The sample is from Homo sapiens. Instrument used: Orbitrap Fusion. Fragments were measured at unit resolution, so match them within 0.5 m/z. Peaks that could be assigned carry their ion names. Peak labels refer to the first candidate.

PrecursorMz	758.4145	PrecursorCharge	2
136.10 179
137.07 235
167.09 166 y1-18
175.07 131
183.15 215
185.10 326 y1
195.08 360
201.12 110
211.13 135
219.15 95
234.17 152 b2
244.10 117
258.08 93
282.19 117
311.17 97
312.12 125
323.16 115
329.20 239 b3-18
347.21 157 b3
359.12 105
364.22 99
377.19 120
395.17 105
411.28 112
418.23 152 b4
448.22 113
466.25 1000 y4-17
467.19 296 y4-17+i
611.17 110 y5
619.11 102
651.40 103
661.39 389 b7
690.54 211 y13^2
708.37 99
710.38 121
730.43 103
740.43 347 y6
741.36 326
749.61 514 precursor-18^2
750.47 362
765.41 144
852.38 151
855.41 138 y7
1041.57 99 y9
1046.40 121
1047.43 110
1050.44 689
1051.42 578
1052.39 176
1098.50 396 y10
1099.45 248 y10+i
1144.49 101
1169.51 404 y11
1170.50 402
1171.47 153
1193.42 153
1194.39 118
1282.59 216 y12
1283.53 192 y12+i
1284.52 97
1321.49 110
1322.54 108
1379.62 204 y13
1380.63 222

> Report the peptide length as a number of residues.
14 amino acid residues.

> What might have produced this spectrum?
K[Label:13C(6)15N(2)]PLAGSVDEQNALR[Label:13C(6)15N(4)] - secure, 99%

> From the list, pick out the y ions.
y1, y5, y6, y7, y9, y10, y11, y12 and y13.

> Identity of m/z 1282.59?
It is y12 at m/z 1282.59: the last 12 residues (LAGSVDEQNALR), charge 1+.

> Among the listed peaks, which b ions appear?
b2, b3, b4 and b7.